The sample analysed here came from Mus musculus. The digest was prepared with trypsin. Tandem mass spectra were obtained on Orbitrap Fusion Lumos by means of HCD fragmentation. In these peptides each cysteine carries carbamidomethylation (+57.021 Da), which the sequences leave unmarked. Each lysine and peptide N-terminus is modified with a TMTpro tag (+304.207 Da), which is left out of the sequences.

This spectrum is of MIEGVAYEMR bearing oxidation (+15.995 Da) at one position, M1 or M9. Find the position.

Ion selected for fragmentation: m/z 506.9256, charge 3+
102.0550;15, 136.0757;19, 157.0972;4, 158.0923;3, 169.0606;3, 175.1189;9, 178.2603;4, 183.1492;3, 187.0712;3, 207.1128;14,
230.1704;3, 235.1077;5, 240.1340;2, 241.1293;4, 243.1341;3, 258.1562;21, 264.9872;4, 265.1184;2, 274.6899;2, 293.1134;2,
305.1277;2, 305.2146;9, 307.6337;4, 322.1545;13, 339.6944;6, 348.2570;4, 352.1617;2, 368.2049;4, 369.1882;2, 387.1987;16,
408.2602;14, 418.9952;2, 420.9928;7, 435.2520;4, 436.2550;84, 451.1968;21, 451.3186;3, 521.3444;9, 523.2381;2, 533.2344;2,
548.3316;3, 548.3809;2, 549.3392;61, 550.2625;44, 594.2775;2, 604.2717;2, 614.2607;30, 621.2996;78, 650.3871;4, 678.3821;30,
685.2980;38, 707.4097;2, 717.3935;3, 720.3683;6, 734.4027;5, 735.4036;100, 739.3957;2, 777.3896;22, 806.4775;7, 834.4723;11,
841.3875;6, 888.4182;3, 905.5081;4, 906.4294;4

There is a fit between b1 at 436.2550, b2 at 549.3392 and b4 at 735.4036 and M9, and none between b1 at 436.2550, b2 at 549.3392 and b4 at 735.4036 and M1. The site of modification is M9; the peptide is MIEGVAYEM(ox)R.

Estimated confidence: confident, 99%
Explained peaks:
735.4036	b4
436.2550	b1
621.2996	y5-CH4SO
549.3392	b2
550.2625	y4-CH4SO
685.2980	y5
614.2607	y4
678.3821	b3
777.3896	y7-CH4SO
258.1562	y2-CH4SO
451.1968	y3
136.0757	immonium Y
387.1987	y3-CH4SO
102.0550	immonium E
408.2602	a1
207.1128	AY-CO internal
322.1545	y2
834.4723	b5
175.1189	y1
305.2146	whole tag
521.3444	a2
806.4775	a5
841.3875	y7
720.3683	y6-CH4SO
235.1077	AY internal
307.6337	y4++
157.0972	GV internal
905.5081	b6
906.4294	y8-CH4SO
650.3871	a3
717.3935	b4-H2O
158.0923	y1-NH3
187.0712	EG internal
243.1341	IE internal
169.0606	EG-H2O internal
293.1134	YE internal
707.4097	a4
265.1184	YE-CO internal
305.1277	y2-NH3